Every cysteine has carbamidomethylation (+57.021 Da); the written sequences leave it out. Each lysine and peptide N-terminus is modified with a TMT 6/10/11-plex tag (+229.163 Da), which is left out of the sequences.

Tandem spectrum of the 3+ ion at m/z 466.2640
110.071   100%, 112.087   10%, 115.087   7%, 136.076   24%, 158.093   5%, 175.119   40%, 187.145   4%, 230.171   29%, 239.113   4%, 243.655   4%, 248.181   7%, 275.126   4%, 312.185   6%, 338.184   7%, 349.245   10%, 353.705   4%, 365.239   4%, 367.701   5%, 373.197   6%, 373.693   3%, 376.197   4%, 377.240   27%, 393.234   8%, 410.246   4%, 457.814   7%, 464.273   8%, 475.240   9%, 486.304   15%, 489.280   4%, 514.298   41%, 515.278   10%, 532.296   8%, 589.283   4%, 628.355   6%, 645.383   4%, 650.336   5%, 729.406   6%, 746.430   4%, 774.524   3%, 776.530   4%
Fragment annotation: Imm-H = 110.071, Imm-R-NH3 = 112.087, y1-NH3+ = 158.093, y1+ = 175.119, tag ion = 230.171, internal HT = 239.113, internal HH = 275.126, a1+ = 349.245, b4-H2O++ = 367.701, b1+ = 377.240, a2+ = 486.304, b2+ = 514.298, y5+ = 532.296, y6-NH3+ = 628.355, y6+ = 645.383, y7-NH3+ = 729.406, y7+ = 746.430
First choice: FHHTIGGSRR
Estimated confidence: near certain
Calculated mass: 1395.7687 Da; Explained intensity: 69%; Bonds covered: 6 of 9; Taxon: Mus musculus; Observed mass: 1395.770 Da; Order not fixed by the main ion series: G6-R9

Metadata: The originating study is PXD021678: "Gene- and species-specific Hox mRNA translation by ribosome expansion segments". organism=Mus musculus. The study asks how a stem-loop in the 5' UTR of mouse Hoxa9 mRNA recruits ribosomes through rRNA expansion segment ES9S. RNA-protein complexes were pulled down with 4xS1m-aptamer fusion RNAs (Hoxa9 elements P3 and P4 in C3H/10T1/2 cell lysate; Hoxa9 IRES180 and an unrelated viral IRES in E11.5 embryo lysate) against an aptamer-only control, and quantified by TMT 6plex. 4xS1m aptamer RNA affinity pulldown from cryomilled lysates, RNase A elution, reduction/alkylation, trypsin digestion, C18 desalting, TMT 6plex labelling; nano-UPLC C18 180 min gradient, Orbitrap Elite data-dependent top-15 HCD. Sample details: strain: C3H/10T1/2; material: cell lysate; extract: 4xS1m aptamer RNA pulldown, RNase A eluate. Proteins were cut into peptides with trypsin. Instrument = LTQ Orbitrap Elite; fragmentation = HCD.